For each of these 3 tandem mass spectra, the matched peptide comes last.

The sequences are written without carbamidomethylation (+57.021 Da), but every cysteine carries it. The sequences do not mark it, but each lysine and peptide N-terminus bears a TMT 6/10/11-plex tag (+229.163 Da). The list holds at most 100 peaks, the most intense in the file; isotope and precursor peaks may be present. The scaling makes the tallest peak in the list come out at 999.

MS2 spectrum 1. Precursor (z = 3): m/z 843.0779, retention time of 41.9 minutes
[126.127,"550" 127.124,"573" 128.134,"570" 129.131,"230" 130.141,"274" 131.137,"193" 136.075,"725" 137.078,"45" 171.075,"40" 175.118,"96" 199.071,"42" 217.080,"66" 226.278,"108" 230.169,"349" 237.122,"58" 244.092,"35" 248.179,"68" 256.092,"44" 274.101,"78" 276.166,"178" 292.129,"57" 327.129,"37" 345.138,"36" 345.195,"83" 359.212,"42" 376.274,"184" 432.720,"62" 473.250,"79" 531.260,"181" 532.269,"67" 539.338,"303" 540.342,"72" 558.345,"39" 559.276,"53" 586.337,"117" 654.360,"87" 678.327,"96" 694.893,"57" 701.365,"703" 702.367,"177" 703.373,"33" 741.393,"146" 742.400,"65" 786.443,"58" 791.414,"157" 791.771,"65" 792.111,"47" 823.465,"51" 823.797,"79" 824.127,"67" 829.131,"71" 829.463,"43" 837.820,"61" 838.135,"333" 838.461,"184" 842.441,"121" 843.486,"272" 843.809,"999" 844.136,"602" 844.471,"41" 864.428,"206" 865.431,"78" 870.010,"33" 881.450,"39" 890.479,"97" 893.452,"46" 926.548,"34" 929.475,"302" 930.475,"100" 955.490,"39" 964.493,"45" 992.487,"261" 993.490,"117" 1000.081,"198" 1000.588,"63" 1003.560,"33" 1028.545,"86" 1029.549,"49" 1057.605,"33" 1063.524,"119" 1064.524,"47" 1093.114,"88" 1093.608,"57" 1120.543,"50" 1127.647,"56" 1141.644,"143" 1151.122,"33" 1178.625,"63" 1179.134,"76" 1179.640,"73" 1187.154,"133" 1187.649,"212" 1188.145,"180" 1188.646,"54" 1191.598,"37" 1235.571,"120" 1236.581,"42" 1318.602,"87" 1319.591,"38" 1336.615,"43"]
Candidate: EGGIDYQAGDTYVSTSDYK
Estimated confidence: 99%
Calculated mass: 2526.2168 Da | Protein's organism: Homo sapiens
Identified fragments: 126.127 reporter, 127.124 reporter, 128.134 reporter, 129.131 reporter, 130.141 reporter, 131.137 reporter, 136.075 Y immonium, 137.078 Y immonium 13C, 199.071 int DT-H2O, 217.080 int DT, 230.169 cleaved tag, 244.092 int AGD, 256.092 int GDT-H2O, 274.101 int GDT, 292.129 int YQ, 345.138 int AGDT, 359.212 b1, 376.274 y1, 473.250 b3, 539.338 y2, 540.342 y2 13C, 558.345 a4, 586.337 b4, 654.360 y3, 701.365 b5, 702.367 b5 13C, 703.373 b5 13C2, 741.393 y4, 742.400 y4 13C, 864.428 b6, 865.431 b6 13C, 929.475 y6, 930.475 y6 13C, 964.493 a7, 992.487 b7, 993.490 b7 13C, 1028.545 y7, 1029.549 y7 13C, 1063.524 b8, 1064.524 b8 13C, 1120.543 b9, 1191.598 y8, 1235.571 b10, 1236.581 b10 13C, 1318.602 b11-H2O, 1336.615 b11

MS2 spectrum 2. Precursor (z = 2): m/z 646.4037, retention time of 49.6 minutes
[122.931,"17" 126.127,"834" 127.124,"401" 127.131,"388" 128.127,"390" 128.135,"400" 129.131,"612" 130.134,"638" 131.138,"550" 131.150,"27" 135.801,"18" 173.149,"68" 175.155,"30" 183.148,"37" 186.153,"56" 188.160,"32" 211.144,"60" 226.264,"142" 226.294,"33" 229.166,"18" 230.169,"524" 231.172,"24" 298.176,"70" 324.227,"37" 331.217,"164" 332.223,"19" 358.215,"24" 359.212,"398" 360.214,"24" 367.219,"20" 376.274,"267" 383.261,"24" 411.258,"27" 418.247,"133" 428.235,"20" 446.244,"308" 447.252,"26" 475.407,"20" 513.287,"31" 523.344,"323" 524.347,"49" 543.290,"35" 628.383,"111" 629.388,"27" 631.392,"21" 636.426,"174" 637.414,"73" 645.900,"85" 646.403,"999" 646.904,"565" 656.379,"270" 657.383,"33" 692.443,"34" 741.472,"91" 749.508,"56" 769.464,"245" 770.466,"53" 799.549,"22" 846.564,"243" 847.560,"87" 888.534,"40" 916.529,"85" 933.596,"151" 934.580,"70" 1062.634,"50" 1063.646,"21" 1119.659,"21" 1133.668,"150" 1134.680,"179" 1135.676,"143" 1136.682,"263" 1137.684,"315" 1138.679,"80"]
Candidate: ESPLLFK
Estimated confidence: 99%
Calculated mass: 1290.7953 Da | Protein's organism: Homo sapiens
Identified fragments: 126.127 reporter, 127.124 reporter, 127.131 reporter, 128.127 reporter, 128.135 reporter, 129.131 reporter, 130.134 reporter, 131.138 reporter, 131.150 reporter, 183.148 int PL-CO, 211.144 int PL, 230.169 cleaved tag, 231.172 cleaved tag 13C, 298.176 int SPL, 324.227 int PLL, 331.217 a1, 332.223 a1 13C, 359.212 b1, 360.214 b1 13C, 376.274 y1, 411.258 int SPLL, 418.247 a2, 428.235 b2-H2O, 446.244 b2, 523.344 y2, 524.347 y2 13C, 543.290 b3, 628.383 a4, 629.388 a4 13C, 636.426 y3, 646.403 precursor(2+), 646.904 precursor(2+) 13C, 656.379 b4, 657.383 b4 13C, 741.472 a5, 749.508 y4, 769.464 b5, 770.466 b5 13C, 846.564 y5, 888.534 a6, 916.529 b6, 933.596 y6

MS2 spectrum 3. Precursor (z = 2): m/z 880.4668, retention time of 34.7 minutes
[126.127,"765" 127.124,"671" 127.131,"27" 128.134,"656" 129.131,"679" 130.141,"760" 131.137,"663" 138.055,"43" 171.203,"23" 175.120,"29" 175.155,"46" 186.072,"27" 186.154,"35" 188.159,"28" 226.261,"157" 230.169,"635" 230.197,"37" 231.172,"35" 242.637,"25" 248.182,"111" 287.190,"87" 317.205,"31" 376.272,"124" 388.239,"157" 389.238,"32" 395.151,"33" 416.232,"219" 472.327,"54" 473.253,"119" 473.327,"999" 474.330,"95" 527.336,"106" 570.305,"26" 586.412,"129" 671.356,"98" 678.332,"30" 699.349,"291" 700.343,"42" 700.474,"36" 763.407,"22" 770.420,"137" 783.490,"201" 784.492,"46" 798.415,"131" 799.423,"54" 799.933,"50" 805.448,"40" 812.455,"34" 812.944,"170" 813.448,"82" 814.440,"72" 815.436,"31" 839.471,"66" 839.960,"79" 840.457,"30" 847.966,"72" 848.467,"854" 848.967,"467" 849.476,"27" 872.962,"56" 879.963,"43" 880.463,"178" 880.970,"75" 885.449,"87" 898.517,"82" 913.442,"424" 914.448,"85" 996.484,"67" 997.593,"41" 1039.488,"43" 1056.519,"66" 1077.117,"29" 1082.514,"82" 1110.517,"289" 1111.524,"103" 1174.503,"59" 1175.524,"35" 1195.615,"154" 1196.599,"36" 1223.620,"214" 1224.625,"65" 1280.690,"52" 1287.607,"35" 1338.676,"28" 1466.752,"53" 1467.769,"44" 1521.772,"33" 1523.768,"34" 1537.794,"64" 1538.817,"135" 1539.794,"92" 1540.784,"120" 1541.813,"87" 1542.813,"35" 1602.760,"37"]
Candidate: GEGPEVDM[+15.9949]NLPK
Estimated confidence: 99%
Calculated mass: 1758.9228 Da | Protein's organism: Homo sapiens
Identified fragments: 126.127 reporter, 127.124 reporter, 127.131 reporter, 128.134 reporter, 129.131 reporter, 130.141 reporter, 131.137 reporter, 230.169 cleaved tag, 231.172 cleaved tag 13C, 287.190 b1, 376.272 y1, 388.239 a2, 416.232 b2, 473.253 b3, 473.327 y2, 474.330 y2 13C, 570.305 b4, 586.412 y3, 671.356 a5, 699.349 b5, 770.420 a6, 783.490 y5-CH4SO, 784.492 y5-CH4SO 13C, 798.415 b6, 799.423 b6 13C, 848.467 precursor-CH4SO(2+), 848.967 precursor-CH4SO(2+) 13C, 849.476 precursor-CH4SO(2+) 13C2, 880.463 precursor(2+), 880.970 precursor(2+) 13C, 885.449 a7, 898.517 y6-CH4SO, 913.442 b7, 914.448 b7 13C, 996.484 b8-CH4SO, 1110.517 b9-CH4SO, 1111.524 b9-CH4SO 13C, 1280.690 y10-CH4SO, 1287.607 b10

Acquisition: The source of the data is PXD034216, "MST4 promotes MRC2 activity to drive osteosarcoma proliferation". The sample comes from Homo sapiens. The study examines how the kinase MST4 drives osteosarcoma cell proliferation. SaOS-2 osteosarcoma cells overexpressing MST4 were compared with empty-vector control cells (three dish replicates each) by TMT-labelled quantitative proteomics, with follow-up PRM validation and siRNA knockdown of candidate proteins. Sample conditions: strain: SaOS-2; material: osteosarcoma cells; tmt mix: MST4 overexpression and empty vector control, three replicates each. The protein sample was treated with trypsin for digestion. These are HCD spectra acquired on Orbitrap Fusion.